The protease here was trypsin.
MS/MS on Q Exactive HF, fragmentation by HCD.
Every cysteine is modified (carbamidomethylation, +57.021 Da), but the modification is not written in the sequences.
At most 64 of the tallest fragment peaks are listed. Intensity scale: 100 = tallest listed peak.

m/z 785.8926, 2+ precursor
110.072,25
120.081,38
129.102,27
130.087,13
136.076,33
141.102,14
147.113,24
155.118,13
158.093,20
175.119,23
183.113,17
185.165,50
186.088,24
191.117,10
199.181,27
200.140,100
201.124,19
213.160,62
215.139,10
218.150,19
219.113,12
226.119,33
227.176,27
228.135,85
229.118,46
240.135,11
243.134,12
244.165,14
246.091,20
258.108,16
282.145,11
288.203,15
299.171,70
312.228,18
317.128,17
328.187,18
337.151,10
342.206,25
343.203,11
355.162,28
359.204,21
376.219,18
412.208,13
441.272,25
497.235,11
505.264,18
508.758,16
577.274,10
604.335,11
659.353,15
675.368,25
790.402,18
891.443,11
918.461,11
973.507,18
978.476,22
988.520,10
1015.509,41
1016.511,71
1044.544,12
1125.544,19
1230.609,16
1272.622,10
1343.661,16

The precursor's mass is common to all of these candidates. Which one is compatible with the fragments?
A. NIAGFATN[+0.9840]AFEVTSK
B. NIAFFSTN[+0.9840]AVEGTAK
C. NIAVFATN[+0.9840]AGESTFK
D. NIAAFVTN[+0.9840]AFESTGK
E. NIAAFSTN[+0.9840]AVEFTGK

B, sequence NIAFFSTN[+0.9840]AVEGTAK.

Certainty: 0.99
Explained peaks:
mz,ion
200.140,a2
228.135,b2
299.171,b3
120.081,immonium F
129.102,y1-18
675.368,y7
147.113,y1
978.476,y10
1125.544,y11
218.150,y2
201.124,y2-17
790.402,y8
376.219,y4
505.264,y5
1343.661,y13
130.087,y1-17
282.145,b3-17
604.335,y6
891.443,y9
1272.622,y12